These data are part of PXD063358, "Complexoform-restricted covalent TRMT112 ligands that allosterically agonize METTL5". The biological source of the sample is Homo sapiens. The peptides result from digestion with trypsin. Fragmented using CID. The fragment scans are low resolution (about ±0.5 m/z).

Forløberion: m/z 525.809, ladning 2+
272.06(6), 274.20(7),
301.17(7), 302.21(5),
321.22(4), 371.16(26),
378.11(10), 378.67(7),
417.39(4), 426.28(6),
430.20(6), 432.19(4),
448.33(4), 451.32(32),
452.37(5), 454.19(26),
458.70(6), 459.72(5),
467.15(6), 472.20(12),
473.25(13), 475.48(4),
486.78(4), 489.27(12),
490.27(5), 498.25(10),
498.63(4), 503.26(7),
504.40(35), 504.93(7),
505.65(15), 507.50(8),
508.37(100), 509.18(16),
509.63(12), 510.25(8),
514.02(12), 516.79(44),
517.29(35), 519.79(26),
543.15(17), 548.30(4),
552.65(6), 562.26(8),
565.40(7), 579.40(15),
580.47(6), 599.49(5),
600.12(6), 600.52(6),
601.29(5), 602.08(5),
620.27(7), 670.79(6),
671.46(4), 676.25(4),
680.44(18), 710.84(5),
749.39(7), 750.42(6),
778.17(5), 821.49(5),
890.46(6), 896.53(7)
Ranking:
#1 (ac)-SAAVTAGK(tmtpro), near certain
PTMs: acetylation on the N-terminus and a TMTpro tag on K8
Chemical formula: C39[13C]7H80N10[15N]2O15
Monoisotopic mass: 1049.6042 Da
Intensity explained: 45%
From protein: Serine/threonine-protein kinase PLK1 (PLK1, P53350)
Protein positions: 2-9
Taxon: Homo sapiens
Measured neutral mass: 1049.603 Da
Fragment assignments: {"508.37": "y2", "516.79": "precursor-H2O^2", "451.32": "y1", "454.19": "b5-H2O", "371.16": "b4", "680.44": "y4", "543.15": "b6", "509.18": "y2 isotope", "579.40": "y3", "472.20": "b5", "562.26": "y3-NH3", "580.47": "y3 isotope", "272.06": "b3", "452.37": "y1 isotope"}